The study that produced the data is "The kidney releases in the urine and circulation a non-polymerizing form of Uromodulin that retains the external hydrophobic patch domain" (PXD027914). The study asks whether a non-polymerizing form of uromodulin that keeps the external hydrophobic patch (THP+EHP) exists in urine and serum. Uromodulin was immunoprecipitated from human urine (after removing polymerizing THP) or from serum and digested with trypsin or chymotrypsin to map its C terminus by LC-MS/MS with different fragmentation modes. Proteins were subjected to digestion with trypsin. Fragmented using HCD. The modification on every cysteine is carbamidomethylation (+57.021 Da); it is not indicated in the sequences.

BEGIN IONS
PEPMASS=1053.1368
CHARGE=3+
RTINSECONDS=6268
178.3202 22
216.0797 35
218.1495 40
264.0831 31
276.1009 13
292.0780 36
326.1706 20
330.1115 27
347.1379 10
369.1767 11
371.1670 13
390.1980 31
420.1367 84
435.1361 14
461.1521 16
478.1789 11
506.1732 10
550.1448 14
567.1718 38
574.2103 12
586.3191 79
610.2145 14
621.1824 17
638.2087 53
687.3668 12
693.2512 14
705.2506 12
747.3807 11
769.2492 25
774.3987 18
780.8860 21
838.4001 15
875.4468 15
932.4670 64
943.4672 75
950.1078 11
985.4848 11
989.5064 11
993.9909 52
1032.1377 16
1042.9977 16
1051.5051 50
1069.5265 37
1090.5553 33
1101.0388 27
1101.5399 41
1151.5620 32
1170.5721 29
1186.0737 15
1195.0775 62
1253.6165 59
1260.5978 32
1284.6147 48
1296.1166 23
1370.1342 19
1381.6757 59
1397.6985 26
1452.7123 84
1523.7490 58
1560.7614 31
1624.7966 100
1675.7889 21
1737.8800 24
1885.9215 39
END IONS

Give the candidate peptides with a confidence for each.
CMQM(ox)AMSTVDTPIDYLNTHGTSTPVGDAK [firm]

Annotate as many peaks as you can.
- b_3, 420.1367
- y_6, 586.3191
- y_18++, 943.4672
- y_10, 932.4670
- y_23++, 1195.0775
- b_5, 638.2087
- y_19++, 993.9909
- y_20++, 1051.5051
- y_13, 1284.6147
- y_21++ isotope, 1101.5399
- y_2, 218.1495
- y_18, 1885.9215
- b_4, 567.1718
- y_11, 1069.5265
- b_2, 292.0780
- y_24++, 1260.5978
- y_22++, 1151.5620
- y_15, 1560.7614
- y_4, 390.1980
- a_2, 264.0831
- y_12, 1170.5721
- y_21++, 1101.0388
- y_14, 1397.6985
- b_6, 769.2492
- y_25++, 1296.1166
- y_15++, 780.8860
- y_16, 1675.7889
- PID internal, 326.1706
- y_8, 774.3987
- b_5-NH3, 621.1824
- y_20-NH3++, 1042.9977
- y_9, 875.4468
- y_16++, 838.4001
- y_23-H2O++, 1186.0737
- a_5, 610.2145
- b_4-NH3, 550.1448
- QM(ox) internal, 276.1009
- y_7, 687.3668
- b_5-CH4SO, 574.2103
- b_6-CH4SO, 705.2506
- PVGD internal, 369.1767
- MQM(ox)A internal, 478.1789
- y_19-NH3++, 985.4848
- QM(ox)A internal, 347.1379